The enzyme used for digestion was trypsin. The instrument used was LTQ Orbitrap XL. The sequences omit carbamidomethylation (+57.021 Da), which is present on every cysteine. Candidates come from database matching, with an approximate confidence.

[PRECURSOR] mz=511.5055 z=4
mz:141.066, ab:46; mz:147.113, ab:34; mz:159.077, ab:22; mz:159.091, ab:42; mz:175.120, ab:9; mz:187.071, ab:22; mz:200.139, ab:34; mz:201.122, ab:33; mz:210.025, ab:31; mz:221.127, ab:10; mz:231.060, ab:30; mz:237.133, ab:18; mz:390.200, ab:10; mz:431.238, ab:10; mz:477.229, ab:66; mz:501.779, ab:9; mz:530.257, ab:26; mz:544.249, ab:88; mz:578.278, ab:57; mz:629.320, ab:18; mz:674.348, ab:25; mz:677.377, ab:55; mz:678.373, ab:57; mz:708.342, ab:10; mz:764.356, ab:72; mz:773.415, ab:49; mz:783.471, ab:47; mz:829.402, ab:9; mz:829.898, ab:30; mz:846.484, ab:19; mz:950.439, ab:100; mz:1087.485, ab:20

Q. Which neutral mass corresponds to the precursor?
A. 2041.993 Da, calculated as (m/z − 1.00728) × 4.

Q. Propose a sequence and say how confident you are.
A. ADAKGSVEVVHWWTSGGEK, secure

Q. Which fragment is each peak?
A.
y8 950.44
y9++ 544.25
y7 764.36
y5 477.23
y6 578.28
Imm-W 159.09
internal AK 200.14
y1 147.11
b6 530.26
a2 159.08
b2 187.07
y9 1087.49
b7 629.32
internal VH 237.13
y4 390.20
y15++ 829.40

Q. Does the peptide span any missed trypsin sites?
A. The peptide has 1, after K4.